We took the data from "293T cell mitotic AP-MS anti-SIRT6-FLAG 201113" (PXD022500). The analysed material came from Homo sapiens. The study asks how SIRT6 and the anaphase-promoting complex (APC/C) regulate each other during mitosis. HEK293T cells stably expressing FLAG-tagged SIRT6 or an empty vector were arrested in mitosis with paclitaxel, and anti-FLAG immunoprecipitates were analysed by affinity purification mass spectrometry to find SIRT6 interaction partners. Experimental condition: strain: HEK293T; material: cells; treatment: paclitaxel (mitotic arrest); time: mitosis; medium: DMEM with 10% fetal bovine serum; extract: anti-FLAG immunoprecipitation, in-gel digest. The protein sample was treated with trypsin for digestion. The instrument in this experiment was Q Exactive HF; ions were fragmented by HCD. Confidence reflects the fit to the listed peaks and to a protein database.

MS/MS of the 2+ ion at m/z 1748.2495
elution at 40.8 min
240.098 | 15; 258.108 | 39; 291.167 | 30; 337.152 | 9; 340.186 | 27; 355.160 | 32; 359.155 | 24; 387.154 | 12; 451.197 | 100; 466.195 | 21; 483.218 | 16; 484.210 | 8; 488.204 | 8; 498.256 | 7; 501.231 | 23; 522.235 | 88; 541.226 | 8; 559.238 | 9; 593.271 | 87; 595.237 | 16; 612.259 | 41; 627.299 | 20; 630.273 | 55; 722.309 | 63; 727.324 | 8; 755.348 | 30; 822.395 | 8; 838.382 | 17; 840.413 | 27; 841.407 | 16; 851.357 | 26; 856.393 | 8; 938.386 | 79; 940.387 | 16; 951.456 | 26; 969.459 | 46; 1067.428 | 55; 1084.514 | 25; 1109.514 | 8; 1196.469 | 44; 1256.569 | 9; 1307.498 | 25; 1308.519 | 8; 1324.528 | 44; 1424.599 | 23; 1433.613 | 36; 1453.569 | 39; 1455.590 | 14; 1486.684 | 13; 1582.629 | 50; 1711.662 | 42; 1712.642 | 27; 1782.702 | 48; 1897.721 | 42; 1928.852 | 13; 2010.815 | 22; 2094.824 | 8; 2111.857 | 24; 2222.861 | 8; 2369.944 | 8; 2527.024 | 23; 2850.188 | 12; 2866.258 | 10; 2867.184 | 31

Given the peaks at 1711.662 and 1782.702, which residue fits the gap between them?
Observed 71.040, residue mass 71.037, matched to alanine (A).

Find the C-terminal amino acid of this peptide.
K (lysine).

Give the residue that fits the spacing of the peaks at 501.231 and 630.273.
The match is glutamate (E): gap 129.042, residue mass 129.043.

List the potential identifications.
AATEQEPLEGTEQTLDAEEEQEESEEAAC(cam)GSK
Conf.: confident
Lower-ranked matches: none found

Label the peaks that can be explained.
240.098 int EQ-H2O; 258.108 int EQ; 291.167 y3; 340.186 int EPL; 355.160 b4-H2O; 359.155 int TEQ; 387.154 int EQE; 451.197 y4; 483.218 b5-H2O; 484.210 b5-NH3; 498.256 int PLEGT; 501.231 b5; 522.235 y5; 593.271 y6; 612.259 b6-H2O; 627.299 int PLEGTE; 630.273 b6; 722.309 y7; 727.324 b7; 822.395 b8-H2O; 840.413 b8; 851.357 y8; 938.386 y9; 951.456 b9-H2O; 969.459 b9; 1067.428 y10; 1109.514 b11-H2O; 1196.469 y11; 1256.569 b12; 1307.498 y12-NH3; 1324.528 y12; 1424.599 y26-H2O++; 1433.613 y26++; 1453.569 y13; 1582.629 y14; 1711.662 y15; 1782.702 y16; 1897.721 y17; 2010.815 y18; 2094.824 y19-NH3; 2111.857 y19; 2222.861 y20-NH3; 2527.024 y23